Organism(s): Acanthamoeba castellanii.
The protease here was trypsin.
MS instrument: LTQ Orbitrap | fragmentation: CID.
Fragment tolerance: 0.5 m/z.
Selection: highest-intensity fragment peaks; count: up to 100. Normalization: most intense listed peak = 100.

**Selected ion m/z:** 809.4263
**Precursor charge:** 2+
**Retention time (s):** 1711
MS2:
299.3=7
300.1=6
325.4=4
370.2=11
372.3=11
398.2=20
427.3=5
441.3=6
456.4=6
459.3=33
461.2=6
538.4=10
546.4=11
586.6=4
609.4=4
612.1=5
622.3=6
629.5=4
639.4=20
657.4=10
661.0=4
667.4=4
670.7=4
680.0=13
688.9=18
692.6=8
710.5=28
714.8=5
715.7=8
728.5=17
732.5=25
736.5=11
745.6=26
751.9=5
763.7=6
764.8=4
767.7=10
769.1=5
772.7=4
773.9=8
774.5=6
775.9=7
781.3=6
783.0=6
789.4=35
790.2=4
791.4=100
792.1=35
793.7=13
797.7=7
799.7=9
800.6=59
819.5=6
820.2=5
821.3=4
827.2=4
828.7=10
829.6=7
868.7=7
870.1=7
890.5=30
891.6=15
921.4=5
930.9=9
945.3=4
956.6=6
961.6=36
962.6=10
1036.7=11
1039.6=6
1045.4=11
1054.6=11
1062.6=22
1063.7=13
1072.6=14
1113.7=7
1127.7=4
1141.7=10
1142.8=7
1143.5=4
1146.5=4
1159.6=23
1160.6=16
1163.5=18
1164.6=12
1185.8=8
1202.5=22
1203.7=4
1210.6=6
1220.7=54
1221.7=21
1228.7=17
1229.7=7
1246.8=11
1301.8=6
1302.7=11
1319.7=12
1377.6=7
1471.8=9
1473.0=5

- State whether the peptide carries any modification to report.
  None to report.

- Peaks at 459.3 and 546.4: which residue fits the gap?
  A residue mass of 87.0, that of serine (S), matches the observed gap of 87.1.

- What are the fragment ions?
  372.3,y3 +PQK
459.3,y4 +S
546.4,y5 +S
732.5,y7 +SV
789.4,y8 +G
890.5,y9 +T
961.6,y10 +A
1062.6,y11 +T
1220.7,y13 +GT
1319.7,y14 +V
688.9,y15²⁺ +G
745.6,y16²⁺ +L
299.3,b4
398.2,b5 +V
657.4,b8 +GTT
728.5,b9 +A
1072.6,b13
1159.6,b14 +S
441.3,y4-H2O
1302.7,y14-NH3
680.0,y15-H2O²⁺
538.4,b7-H2O
639.4,b8-H2O
710.5,b9-H2O
1054.6,b13-H2O
1141.7,b14-H2O
1228.7,b15-H2O
370.2,a5
427.3,a6
1471.8,b17 or y16-H2O
800.6,precursor-H2O²⁺
790.2,y8 isotope
891.6,y9 isotope
962.6,y10 isotope
1063.7,y11 isotope
1142.8,b14-H2O isotope
1160.6,b14 isotope
1221.7,y13 isotope
1229.7,b15-H2O isotope

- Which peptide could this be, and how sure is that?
  GALGVGTTATGSVSSPQK
Conf.: near certain, 99%
Close rivals: none found

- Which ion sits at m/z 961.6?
  m/z 961.6 is labelled y10, which refers to the last 10 residues (ATGSVSSPQK), charge 1+.

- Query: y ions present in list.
  y3, y4, y5, y7, y8, y9, y10, y11, y13, y14, y15 and y16.